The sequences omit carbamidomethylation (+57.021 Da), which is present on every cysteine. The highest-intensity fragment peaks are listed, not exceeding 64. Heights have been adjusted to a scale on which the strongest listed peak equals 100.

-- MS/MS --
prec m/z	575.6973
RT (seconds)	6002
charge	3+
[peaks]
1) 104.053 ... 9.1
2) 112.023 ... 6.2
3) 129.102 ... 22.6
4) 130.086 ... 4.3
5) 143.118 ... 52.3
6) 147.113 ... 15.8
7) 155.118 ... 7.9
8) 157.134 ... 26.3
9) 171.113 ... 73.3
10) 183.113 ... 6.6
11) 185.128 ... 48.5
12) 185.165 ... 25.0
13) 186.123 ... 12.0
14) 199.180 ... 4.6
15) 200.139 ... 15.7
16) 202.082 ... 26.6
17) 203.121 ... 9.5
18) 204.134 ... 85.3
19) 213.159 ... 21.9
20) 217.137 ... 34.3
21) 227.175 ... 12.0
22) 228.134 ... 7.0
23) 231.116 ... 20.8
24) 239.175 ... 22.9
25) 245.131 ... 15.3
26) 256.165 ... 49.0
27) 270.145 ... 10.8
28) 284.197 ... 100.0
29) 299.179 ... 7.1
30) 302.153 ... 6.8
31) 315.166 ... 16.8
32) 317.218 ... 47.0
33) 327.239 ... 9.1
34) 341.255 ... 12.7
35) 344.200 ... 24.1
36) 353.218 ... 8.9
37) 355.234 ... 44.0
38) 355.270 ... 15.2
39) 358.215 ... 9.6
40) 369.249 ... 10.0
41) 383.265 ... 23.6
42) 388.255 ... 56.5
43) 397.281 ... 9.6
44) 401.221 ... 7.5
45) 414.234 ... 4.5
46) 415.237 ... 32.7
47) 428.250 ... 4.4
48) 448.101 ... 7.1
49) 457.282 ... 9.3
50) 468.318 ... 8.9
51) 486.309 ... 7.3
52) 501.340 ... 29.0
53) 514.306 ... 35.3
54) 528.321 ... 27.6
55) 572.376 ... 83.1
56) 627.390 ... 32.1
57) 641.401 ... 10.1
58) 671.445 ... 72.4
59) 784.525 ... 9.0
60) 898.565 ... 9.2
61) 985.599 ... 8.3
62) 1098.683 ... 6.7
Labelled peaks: 284.197 b3, 204.134 y2, 572.376 y6, 171.113 b2, 671.445 y7, 388.255 y4, 143.118 a2, 256.165 internal AIA, 185.128 internal AL, 317.218 y3, 355.234 internal VAIA, 514.306 b5, 217.137 internal MI-CO, 415.237 internal ALVM, 627.390 b6, 501.340 y5, 202.082 internal SN, 157.134 internal AL-CO, 185.165 internal LV-CO, 344.200 internal LVM, 383.265 b4, 129.102 y1-H2O, 213.159 internal LV, 231.116 internal VM, 315.166 internal LSN, 147.113 y1, 200.139 internal NI-CO, 245.131 internal MI, 355.270 a4, 186.123 y2-H2O, 227.175 internal IL, 369.249 internal AIAI, 358.215 internal MIL, 397.281 internal IVAI, 203.121 internal VM-CO, 457.282 internal LVMI, 898.565 y9, 104.053 imm M, 784.525 y8, 985.599 y10, 486.309 a5, 228.134 internal NI, 1098.683 y11, 199.180 internal IL-CO, 414.234 internal SNIV, 428.250 internal ILSN, 130.086 y1-NH3
Putative peptide: VALVMILSNIVAIAIGK
Posterior probability: 0.99
Modifications: none
Monoisotopic mass: 1724.0634 Da
Error: +3.9 ppm
Intensity explained: 89%
From protein: Photosystem I reaction center subunit PsaK (psaK, Q31PR9)
Species: Synechococcus elongatus

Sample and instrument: Source organism: Synechococcus elongatus PCC 7942 = FACHB-805. The sample: strain: PCC 7942; material: isolated thylakoid membranes; genotype: wild type; medium: BG11; treatment: growth light (40 µmol photons m-2 s-1); time: 14 days. enzyme=trypsin. Note that the instrument was Q Exactive.